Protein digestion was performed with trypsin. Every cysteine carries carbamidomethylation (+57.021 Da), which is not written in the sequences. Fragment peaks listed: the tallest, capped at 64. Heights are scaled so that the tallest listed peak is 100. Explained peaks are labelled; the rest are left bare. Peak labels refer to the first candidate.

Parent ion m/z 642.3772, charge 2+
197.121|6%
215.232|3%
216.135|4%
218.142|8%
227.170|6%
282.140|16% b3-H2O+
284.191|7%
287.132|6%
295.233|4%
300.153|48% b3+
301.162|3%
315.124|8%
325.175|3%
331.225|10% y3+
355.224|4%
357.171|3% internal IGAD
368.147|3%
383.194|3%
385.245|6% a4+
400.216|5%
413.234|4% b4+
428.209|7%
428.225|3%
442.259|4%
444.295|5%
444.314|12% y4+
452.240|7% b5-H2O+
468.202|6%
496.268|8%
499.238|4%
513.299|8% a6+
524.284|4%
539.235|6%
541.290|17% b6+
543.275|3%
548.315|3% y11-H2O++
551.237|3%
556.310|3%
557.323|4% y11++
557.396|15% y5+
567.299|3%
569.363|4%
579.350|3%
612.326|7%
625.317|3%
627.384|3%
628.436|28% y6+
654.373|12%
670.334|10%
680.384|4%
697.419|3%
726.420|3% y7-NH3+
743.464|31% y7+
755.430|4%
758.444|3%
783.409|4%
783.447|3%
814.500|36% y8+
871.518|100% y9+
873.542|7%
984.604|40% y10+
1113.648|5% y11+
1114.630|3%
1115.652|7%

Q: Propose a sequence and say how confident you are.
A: AVEIGADAILLAK [99%]

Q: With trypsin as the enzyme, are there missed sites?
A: There are none.

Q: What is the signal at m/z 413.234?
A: At m/z 413.234 the ion is b4+, which denotes the first 4 residues (AVEI), charge 1+.

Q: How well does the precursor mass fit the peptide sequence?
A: A theoretical m/z of 642.3821 puts the error at -7.6 ppm.